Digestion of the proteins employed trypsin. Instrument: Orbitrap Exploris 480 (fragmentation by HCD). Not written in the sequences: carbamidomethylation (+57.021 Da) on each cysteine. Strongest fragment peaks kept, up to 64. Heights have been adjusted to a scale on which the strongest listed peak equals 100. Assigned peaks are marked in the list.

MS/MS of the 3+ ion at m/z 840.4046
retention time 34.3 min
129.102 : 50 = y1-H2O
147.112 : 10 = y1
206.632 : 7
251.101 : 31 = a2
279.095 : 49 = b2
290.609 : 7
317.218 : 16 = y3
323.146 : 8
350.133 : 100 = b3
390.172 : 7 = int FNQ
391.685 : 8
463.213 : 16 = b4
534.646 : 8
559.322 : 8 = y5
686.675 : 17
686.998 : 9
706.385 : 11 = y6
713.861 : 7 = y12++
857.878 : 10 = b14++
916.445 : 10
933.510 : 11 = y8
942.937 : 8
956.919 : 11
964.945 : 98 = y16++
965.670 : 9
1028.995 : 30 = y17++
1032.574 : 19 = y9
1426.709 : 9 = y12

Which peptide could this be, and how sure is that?
DYAIKPMNCPCHVQVFNQGLK (prob. 99%)

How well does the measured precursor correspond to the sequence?
theoretical_mz=840.4046; error=0.0 ppm.

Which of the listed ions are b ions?
b2, b3, b4 and b14.

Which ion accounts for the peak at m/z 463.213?
m/z 463.213 corresponds to b4, i.e. the first 4 residues (DYAI), charge 1+.